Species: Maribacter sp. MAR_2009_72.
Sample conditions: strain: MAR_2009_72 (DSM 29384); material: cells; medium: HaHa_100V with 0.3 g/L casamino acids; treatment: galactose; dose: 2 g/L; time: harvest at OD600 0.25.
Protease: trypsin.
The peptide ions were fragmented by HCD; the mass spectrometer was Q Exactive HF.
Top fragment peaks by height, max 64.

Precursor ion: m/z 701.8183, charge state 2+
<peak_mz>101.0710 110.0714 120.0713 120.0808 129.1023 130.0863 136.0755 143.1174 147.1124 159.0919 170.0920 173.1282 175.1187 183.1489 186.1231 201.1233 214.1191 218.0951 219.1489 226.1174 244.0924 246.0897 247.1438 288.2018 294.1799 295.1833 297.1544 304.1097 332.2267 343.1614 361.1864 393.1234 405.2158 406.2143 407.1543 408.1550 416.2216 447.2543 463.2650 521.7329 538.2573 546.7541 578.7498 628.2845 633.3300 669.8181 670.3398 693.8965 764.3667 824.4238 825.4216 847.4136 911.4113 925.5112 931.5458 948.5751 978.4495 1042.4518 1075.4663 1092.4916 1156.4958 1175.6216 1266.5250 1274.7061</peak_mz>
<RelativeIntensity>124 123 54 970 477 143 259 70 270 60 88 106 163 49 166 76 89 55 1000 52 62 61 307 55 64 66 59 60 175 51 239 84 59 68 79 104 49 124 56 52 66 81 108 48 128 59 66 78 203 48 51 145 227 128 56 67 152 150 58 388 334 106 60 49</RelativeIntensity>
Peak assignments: y1 (147.1124), y3 (332.2267), y4 (447.2543), y5 (633.3300), y6 (764.3667), y7 (911.4113), y8 (1042.4518), y8++ (521.7329), y9 (1156.4958), y9++ (578.7498), y10++ (628.2845), b2 (247.1438), b3 (361.1864), y1-H2O (129.1023), y1-NH3 (130.0863), y7-CH4SO (847.4136), y8-CH4SO (978.4495), y9-CH4SO (1092.4916), y9-CH4SO++ (546.7541), a2 (219.1489), precursor-CH4SO++ (669.8181), int(GK) (186.1231), int(VN) (214.1191), int(NM-CO) (218.0951), int(NM) (246.0897), int(NMM[Oxidation]) (393.1234), imm. F (120.0808), imm. W (159.0919)
Proposed peptides:
1. FVNMM[Oxidation]MWDGKK - 90%
2. FVNMMM[Oxidation]WDGKK - 5%
Mods: oxidation on M5; Chemical formula: C62H95N15O16S3; Error: -1.6 ppm; Intensity explained: 69%; Backbone bonds with an ion: 9 of 10; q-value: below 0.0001; Measured neutral mass: 1401.622 Da; Order taken from the database: G9-K10